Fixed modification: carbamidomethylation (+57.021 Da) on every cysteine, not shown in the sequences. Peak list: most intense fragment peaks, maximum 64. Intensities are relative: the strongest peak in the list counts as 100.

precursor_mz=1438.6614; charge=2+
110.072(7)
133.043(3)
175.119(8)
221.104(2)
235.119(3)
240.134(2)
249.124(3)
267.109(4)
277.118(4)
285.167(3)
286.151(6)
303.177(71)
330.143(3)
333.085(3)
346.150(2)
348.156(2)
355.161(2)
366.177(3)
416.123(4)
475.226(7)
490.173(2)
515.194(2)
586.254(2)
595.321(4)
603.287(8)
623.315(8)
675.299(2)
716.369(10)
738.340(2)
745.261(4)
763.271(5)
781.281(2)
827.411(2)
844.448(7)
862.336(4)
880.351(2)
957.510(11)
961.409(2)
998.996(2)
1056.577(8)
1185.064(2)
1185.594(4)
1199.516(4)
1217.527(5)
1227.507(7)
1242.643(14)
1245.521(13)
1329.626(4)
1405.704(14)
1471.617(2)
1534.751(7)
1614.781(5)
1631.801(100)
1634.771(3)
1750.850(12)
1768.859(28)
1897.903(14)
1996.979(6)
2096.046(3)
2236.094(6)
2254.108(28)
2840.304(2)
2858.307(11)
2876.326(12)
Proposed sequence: EFACN(deam)GTVVEHPEYGEVLQLQGDQR (high)
Formula: C123H186N34O44S
Calculated mass: 2875.3083 Da
Explained intensity: 87%
Protein's organism: Spodoptera frugiperda
Residues the ladder does not order: E1-F2, G6-T7, G15-E16, L18-Q19, G22-D23
Ions assigned:
175.119,y1
303.177,y2
475.226,y4
603.287,y5
716.369,y6
957.510,y8
1056.577,y9
1242.643,y11
1405.704,y12
1534.751,y13
1631.801,y14
1768.859,y15
1897.903,y16
1996.979,y17
998.996,y17++
2096.046,y18
2254.108,y20
1185.064,y21++
277.118,b2
348.156,b3
781.281,b7
880.351,b8
1245.521,b11
1471.617,b13
285.167,y2-H2O
286.151,y2-NH3
586.254,y5-NH3
1614.781,y14-NH3
1750.850,y15-H2O
2236.094,y20-H2O
330.143,b3-H2O
490.173,b4-H2O
763.271,b7-H2O
862.336,b8-H2O
961.409,b9-H2O
1227.507,b11-H2O
249.124,a2
1217.527,a11
2876.326,p
235.119,int. HP
267.109,int. EH
333.085,int. CN(deam)G
366.177,int. VEH
675.299,int. PEYGEV
110.072,Imm-H
133.043,Imm-C(cam)

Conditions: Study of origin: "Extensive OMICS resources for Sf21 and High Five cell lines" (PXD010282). Organisms in this study: Spodoptera frugiperda and Trichoplusia ni. Sample details: strain: Sf21; material: cells; extract: tryptic peptides, high pH reversed-phase prefractionated; method: MaxQuant Andromeda peak list, HCD FTMS. Peptides were produced with trypsin as the protease. Peaks come from MaxQuant's processed lists, in which most multiply charged fragments are given as 1+.